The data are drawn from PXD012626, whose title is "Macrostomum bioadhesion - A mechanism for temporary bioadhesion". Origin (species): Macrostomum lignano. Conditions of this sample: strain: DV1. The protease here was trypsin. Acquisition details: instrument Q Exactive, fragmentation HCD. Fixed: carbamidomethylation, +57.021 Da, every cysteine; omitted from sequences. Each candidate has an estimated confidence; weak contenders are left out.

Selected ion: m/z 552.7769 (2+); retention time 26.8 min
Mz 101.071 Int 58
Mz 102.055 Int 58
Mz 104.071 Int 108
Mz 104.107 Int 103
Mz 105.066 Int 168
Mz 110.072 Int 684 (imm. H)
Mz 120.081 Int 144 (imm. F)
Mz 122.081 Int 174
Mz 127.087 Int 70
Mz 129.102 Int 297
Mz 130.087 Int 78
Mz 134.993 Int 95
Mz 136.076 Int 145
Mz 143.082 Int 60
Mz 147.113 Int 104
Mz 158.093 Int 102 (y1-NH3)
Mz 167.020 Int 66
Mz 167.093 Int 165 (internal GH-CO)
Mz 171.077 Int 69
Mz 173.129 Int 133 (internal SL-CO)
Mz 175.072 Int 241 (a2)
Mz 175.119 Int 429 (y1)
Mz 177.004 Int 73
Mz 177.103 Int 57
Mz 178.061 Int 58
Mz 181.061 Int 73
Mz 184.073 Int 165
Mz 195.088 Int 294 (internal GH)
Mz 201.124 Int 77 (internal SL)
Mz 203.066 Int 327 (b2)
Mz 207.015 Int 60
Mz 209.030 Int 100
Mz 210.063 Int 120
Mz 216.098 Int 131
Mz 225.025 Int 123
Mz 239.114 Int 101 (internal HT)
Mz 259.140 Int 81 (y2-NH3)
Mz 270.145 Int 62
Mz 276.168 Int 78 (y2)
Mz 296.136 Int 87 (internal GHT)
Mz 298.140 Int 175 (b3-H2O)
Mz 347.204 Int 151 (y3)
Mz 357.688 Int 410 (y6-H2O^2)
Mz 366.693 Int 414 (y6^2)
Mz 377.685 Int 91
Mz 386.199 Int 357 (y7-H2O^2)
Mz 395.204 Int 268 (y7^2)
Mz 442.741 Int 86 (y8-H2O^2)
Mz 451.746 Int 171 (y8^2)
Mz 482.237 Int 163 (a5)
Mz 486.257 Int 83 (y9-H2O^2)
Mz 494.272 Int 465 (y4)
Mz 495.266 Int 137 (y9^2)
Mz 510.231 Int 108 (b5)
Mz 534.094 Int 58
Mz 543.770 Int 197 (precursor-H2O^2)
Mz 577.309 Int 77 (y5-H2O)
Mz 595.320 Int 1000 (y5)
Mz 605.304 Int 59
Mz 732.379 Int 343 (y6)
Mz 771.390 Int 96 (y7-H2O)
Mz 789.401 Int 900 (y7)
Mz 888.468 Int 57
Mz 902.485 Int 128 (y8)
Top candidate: DSLGHTFATR [99%]
Modified residues: none | Formula: C47H73N15O16 | Calculated monoisotopic mass: 1103.5360 Da | Matched intensity: 75% | Bond coverage: 9 of 9 | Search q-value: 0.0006 | Order not fixed by the main ion series: none